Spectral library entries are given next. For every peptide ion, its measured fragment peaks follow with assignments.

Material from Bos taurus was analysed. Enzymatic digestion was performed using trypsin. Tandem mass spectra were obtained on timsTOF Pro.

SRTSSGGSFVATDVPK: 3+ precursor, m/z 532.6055
244.168:12 y2
288.124:6
351.659:4 b8-H2O++
360.669:5 b8++
361.633:3
368.176:4
389.268:3
393.184:3
402.689:3
411.192:4
411.201:5
413.746:5
420.205:7
420.700:5
425.196:6 b9-H2O++
425.243:3
438.735:5
440.729:3
458.257:4 y4
458.277:6
468.753:4
470.174:4
473.155:4
478.722:3
480.271:4
480.289:4
483.737:5 b10++
489.291:3
491.737:4
501.252:4
504.178:4
504.558:4
514.701:4
519.251:7 b5
523.774:5
524.305:5
526.597:4 precursor-H2O+++
526.956:6
559.307:30 y5
576.272:4 b6
577.291:3
588.335:4
605.296:7 a7
630.346:100 y6
633.291:15 b7
633.311:6
636.294:3
692.336:16 a8
693.353:3
702.316:13 b8-H2O
711.437:4
720.329:52 b8
729.413:41 y7
730.433:3
732.432:3
779.391:5
839.403:9 a9
863.384:5
867.392:63 b9
868.474:7
876.473:3 y8
939.485:5
966.464:4 b10
967.564:4
How sure: firm